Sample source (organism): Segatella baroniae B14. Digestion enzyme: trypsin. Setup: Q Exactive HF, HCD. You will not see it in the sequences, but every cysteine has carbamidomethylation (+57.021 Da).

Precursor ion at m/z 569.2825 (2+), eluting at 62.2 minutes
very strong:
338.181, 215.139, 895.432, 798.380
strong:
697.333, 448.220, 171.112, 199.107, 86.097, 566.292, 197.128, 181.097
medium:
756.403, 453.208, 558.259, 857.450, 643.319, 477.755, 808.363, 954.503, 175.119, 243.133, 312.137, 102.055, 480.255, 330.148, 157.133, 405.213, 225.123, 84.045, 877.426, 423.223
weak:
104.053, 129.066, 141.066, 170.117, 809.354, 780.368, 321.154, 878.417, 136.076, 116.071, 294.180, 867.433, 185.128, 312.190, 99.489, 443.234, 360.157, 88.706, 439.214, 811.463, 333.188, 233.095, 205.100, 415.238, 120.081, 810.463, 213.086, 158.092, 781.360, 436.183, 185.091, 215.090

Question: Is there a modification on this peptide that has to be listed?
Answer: No, nothing to report.

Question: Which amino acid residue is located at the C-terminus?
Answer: Arginine, written R.

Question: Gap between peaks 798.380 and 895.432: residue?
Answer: The gap equals 97.052 and corresponds to proline (P), which has a residue mass of 97.053.

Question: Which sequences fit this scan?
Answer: ELPTMLDYR
Confidence: almost certain, 99%
Runners-up: -

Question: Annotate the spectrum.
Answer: 84.045 = immonium E-H2O, 86.097 = immonium L/I, 102.055 = a1+, 104.053 = immonium M, 136.076 = immonium Y, 158.092 = y1-NH3+, 171.112 = int PT-CO, 175.119 = y1+, 181.097 = int PT-H2O, 199.107 = int PT, 205.100 = int TM-CO, 215.139 = a2+, 225.123 = b2-H2O+, 233.095 = int TM, 243.133 = b2+, 312.137 = int PTM-H2O, 312.190 = a3+, 321.154 = y2-NH3+, 330.148 = int PTM, 338.181 = y2+, 360.157 = int MLD, 423.223 = b4-H2O+, 436.183 = y3-NH3+, 439.214 = y7-H2O++, 443.234 = int LPTM, 448.220 = y7++, 453.208 = y3+, 558.259 = int PTMLD, 566.292 = y4+, 697.333 = y5+, 780.368 = y6-H2O+, 781.360 = y6-NH3+, 798.380 = y6+, 877.426 = y7-H2O+, 895.432 = y7+
Probably co-isolated: IAPTLYFGTR (2+, m/z 569.82): 185.128 = b2+, 333.188 = y3+, 480.255 = y4+, 643.319 = y5+, 756.403 = y6+, 857.450 = y7+, 954.503 = y8+